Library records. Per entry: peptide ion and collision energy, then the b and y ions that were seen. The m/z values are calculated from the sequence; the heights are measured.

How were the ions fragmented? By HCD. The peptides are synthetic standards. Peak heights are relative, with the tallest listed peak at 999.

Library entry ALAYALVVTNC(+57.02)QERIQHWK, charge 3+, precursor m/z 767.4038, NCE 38
147.11	140	y1
185.13	999	b2
256.17	569	b3
333.19	420	y2
419.23	150	b4
470.25	200	y3
490.27	120	b5
598.31	20	y4
699.84	70	y10++
711.39	20	y5
750.36	190	y11++
799.90	220	y12++
849.43	170	y13++
867.49	70	y6
905.97	90	y14++
941.49	110	y15++
984.51	20	b17++
996.54	30	y7
1023.02	60	y16++
1124.60	60	y8
1284.63	70	y9
1398.67	70	y10
1499.72	130	y11
1598.79	60	y12

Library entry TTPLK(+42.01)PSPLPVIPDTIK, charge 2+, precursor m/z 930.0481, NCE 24
413.24	30	b4
573.32	120	y5
583.34	270	b5
686.41	20	y6
723.93	130	y13++
829.00	899	y15++
882.53	60	y8
1092.67	60	y10
1179.70	20	y11
1276.75	999	y12
1286.77	50	b12
1446.86	40	y13

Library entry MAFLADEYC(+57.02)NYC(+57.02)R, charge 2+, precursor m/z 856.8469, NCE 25
175.12	90	y1
203.08	260	b2
335.15	170	y2
350.15	889	b3
463.24	190	b4
498.21	100	y3
534.27	180	b5
612.26	190	y4
625.73	20	y9++
649.30	80	b6
682.27	130	y10++
755.81	350	y11++
772.29	390	y5
778.34	80	b7
935.35	559	y6
941.41	50	b8
1064.39	380	y7
1179.42	919	y8
1250.46	999	y9
1363.54	290	y10
1378.54	20	b11
1510.61	40	y11

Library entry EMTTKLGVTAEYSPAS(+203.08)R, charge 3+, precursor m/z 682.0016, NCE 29
175.12	60	y1
261.09	100	b2
317.16	80	y4++
591.28	80	b5
633.32	999	y4
704.36	330	b6
720.35	699	y5
791.41	120	y13++
860.45	210	b8
883.42	490	y6
892.46	90	y15++
1012.46	240	y7
1161.58	310	b11

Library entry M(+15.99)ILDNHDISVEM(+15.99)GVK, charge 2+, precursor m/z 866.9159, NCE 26
147.11	285	y1
246.18	71	y2
261.13	500	b2
303.20	214	y3
374.21	500	b3
450.24	357	y4
489.24	285	b4
565.78	71	y10++
579.28	285	y5
603.28	71	b5
622.80	214	y11++
642.30	143	b11++
678.35	143	y6
680.31	285	y12++
736.86	999	y13++
740.34	214	b6
744.33	143	b13++
765.38	571	y7
855.37	285	b7
878.47	357	y8
968.45	357	b8
993.49	500	y9
1055.48	143	b9
1130.55	357	y10
1154.55	143	b10
1244.59	357	y11
1283.59	285	b11
1359.62	428	y12
1472.70	214	y13
1586.72	71	b14

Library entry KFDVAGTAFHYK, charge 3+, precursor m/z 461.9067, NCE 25
147.11	150	y1
224.12	80	y3++
245.64	10	b4++
276.17	60	b2
281.16	140	b5++
297.66	230	y4++
309.67	50	b6++
310.18	480	y2
333.17	410	y5++
360.19	80	b7++
383.70	420	y6++
391.20	180	b3
412.21	400	y7++
447.24	579	y3
447.73	200	y8++
490.27	849	b4
497.26	120	y9++
537.77	150	b10++
554.77	170	y10++
561.30	300	b5
594.30	999	y4
618.32	440	b6
619.30	230	b11++
628.31	410	y11++
665.34	889	y5
719.37	210	b7
766.39	200	y6
790.41	100	b8
823.41	589	y7
894.45	220	y8
937.48	70	b9
993.52	40	y9
1108.54	10	y10